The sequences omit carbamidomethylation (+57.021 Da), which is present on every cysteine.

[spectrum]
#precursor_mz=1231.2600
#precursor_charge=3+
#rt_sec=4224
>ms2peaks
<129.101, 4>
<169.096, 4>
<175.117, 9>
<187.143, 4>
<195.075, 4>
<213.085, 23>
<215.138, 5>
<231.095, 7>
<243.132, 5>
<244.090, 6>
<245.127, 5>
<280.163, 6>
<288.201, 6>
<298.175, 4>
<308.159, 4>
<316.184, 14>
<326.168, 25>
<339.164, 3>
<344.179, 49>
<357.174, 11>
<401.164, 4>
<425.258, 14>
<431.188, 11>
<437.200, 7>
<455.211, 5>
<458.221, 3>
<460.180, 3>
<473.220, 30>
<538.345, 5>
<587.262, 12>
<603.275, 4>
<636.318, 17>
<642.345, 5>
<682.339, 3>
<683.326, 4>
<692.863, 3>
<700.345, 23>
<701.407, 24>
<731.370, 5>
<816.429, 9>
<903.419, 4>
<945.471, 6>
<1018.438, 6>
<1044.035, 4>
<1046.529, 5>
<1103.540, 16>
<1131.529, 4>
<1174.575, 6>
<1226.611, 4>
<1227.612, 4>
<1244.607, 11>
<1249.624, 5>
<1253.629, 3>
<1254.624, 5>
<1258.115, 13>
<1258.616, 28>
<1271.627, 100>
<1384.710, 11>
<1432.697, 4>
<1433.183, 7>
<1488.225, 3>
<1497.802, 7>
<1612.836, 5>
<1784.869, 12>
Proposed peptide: [+43.0058]-STIQNLQSFDPFADATKGDDLLPAGTEDYIHIR
How sure: 90%
Modifications: carbamylation on the N-terminus | Formula: C162H247N43O56 | Cleavages seen: 15 of 32 | From protein: Eukaryotic translation initiation factor 1b (EIF1B, O60739) | Position in protein: 2-34 | Order taken from the database: S1-D10, P11-K17, G18-D20
Peak labels: internal PA at 169.10 | y1 at 175.12 | internal TI-CO at 187.14 | internal DP at 213.09 | internal TI at 215.14 | internal TE at 231.10 | internal PF at 245.13 | y2 at 288.20 | internal GDDL at 401.16 | y3 at 425.26 | internal DPFA at 431.19 | y4 at 538.35 | internal PFADAT at 603.28 | y11++ at 636.32 | b6-NH3 at 683.33 | y12++ at 692.86 | y5 at 701.41 | y6 at 816.43 | y7 at 945.47 | y8 at 1046.53 | y9 at 1103.54 | y10 at 1174.58 | y11-H2O at 1253.63 | y11-H2O iso1 at 1254.62 | y23++ at 1258.12 | y23++ iso1 at 1258.62 | y11 at 1271.63 | y12 at 1384.71 | y13 at 1497.80 | y16 at 1784.87

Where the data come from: The specimen is from Homo sapiens. The sample: clinical group: histologically normal; time: fetal; material: heart; extract: basic reversed-phase peptide fractionation; method: basic reversed-phase fractionation, LTQ Orbitrap Elite; fraction: 07. The peptides come from proteins digested with trypsin. Fragmentation = HCD.